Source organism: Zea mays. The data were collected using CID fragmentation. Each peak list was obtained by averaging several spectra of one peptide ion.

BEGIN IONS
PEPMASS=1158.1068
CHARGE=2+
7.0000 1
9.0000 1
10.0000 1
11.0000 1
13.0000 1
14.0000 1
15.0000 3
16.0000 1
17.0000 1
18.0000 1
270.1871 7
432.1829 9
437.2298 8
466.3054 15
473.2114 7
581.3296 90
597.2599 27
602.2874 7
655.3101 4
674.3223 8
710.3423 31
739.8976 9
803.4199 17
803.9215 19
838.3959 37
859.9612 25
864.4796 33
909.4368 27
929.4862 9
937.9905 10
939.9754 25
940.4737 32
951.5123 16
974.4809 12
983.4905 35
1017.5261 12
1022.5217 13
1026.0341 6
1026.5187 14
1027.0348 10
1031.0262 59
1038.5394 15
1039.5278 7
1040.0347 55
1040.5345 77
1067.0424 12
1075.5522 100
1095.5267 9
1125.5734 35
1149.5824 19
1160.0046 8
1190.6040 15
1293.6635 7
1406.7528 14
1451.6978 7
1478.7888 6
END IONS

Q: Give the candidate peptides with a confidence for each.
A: LRPVDPSVSSSPALAQLC[Carbamidomethyl]SLAF
Certainty: very high, 99%
Alternative assignments: none

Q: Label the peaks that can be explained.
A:
mz,ion
437.23,y4+
597.26,y5+
710.34,y6+
838.40,y7+
909.44,y8+
1022.52,y9+
1190.60,y11+
1451.70,y14+
270.19,b2+
466.31,b4+
581.33,b5+
864.48,b8+
951.51,b9+
1038.54,b10+
1125.57,b11+
1293.66,b13+
1406.75,b14+
803.42,b16++
859.96,b17++
939.98,b18++
983.49,b19++
1040.03,b20++
1075.55,b21++
974.48,b19-H2O++
1031.03,b20-H2O++
1067.04,b21-NH3++
1149.58,precursor-NH3++
432.18,internal C[Carbamidomethyl]SLA
473.21,internal AQLC[Carbamidomethyl]
803.92,b16++ M+1
940.47,b18++ M+1
1039.53,b10+ M+1
1040.53,b20++ M+1

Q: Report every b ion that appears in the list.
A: b2, b4, b5, b8, b9, b10, b11, b13, b14, b16, b17, b18, b19, b20 and b21.

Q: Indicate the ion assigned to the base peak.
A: The ion b21++ accounts for m/z 1075.5522: the first 21 residues (LRPVDPSVSSSPALAQLCSLA), charge 2+.